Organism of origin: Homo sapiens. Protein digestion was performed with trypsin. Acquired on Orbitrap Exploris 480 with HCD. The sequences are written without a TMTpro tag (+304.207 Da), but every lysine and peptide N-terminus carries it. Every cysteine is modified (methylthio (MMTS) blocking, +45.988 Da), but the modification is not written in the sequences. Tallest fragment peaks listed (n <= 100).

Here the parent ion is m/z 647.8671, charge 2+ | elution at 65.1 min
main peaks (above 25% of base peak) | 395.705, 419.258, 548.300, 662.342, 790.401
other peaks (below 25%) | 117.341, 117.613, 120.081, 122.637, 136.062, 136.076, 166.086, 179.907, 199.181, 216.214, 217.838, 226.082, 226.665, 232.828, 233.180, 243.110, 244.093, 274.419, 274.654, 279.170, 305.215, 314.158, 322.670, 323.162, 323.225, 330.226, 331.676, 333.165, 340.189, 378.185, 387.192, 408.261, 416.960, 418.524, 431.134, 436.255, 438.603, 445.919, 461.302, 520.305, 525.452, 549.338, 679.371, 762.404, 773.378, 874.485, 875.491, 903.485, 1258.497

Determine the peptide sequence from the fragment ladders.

The precursor ion at m/z 647.8671 carries charge 2+, so its neutral mass is 1293.720 Da.

b ladder from the N-terminus, baseline proton = 1.007:
b1 419.258: +418.251 = N with the terminal +304.21
b2 548.300: +129.042 = E
b3 662.342: +114.042 = N
b4 790.401: +128.059 = Q
b5 903.485: +113.084 = L/I
Difference between MH+ less water and the last b ion: 373.23 = an unresolved gap

Result: NENQL<373.23>, incomplete where a mass is shown. Each L may be isoleucine.

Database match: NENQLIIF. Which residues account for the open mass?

Gap 373.23 -> IIF (373.237)
Its calculated mass is 1293.725 Da, and the precursor gives 1293.720.

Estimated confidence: 99%
Marked peaks: 166.086 [y_1]; 279.170 [y_2]; 419.258 [b_1]; 548.300 [b_2]; 662.342 [b_3]; 790.401 [b_4]; 903.485 [b_5]; 773.378 [b_4-NH3]; 520.305 [a_2]; 762.404 [a_4]; 875.491 [a_5]; 226.082 [internal-EN-H2O]; 243.110 [internal-NQ]; 244.093 [internal-EN]; 120.081 [imm(F)]; 305.215 [cleaved tag]